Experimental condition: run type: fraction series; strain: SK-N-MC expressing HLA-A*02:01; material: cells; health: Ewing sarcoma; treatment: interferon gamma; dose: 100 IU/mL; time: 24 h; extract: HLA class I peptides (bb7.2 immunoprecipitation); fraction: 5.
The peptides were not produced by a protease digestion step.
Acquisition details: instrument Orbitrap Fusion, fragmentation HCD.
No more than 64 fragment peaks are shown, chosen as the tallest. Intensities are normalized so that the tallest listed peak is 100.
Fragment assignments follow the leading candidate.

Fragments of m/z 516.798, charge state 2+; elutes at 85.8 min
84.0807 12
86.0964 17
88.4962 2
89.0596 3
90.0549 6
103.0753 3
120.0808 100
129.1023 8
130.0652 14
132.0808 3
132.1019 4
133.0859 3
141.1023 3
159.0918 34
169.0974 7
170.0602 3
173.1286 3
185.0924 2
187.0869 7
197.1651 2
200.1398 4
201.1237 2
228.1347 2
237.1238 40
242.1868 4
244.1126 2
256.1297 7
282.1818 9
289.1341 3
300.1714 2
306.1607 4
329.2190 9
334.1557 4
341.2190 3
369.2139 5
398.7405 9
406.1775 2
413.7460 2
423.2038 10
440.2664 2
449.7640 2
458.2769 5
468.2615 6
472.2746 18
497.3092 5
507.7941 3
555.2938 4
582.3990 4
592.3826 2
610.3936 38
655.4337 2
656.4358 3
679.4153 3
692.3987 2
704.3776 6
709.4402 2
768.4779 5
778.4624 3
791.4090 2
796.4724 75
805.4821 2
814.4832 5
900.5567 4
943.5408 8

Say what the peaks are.
- 90.0549: y1 +A
- 237.1238: y2 +F
- 423.2038: y3 +W
- 704.3776: y6 +PAL
- 791.4090: y7 +S
- 242.1868: b2 +KL
- 329.2190: b3 +S
- 497.3092: b5 +PA
- 610.3936: b6 +L
- 796.4724: b7 +W
- 398.7405: b7(2+)
- 943.5408: b8 +F
- 472.2746: b8(2+)
- 592.3826: b6-18
- 778.4624: b7-18
- 582.3990: a6
- 768.4779: a7
- 507.7941: parent-18(2+)
- 141.1023: internal PA-28
- 169.0974: internal PA
- 173.1286: internal LS-28
- 185.0924: internal SP
- 201.1237: internal LS
- 256.1297: internal SPA
- 282.1818: internal PAL
- 300.1714: internal LW
- 306.1607: internal WF-28
- 334.1557: internal WF
- 369.2139: internal LSPA
- 468.2615: internal PALW
- 84.0807: K-17 immonium
- 86.0964: L/I immonium
- 120.0808: F immonium
- 159.0918: W immonium

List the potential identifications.
1. KLSPALWFA (near certain, 99%)

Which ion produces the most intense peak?
The ion observed at m/z 120.0808 is F immonium. It represents the immonium ion of phenylalanine.

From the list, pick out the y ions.
y1, y2, y3, y6 and y7.

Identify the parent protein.
Sphingosine 1-phosphate receptor 5 (S1PR5, Q9H228), residues 102 to 110.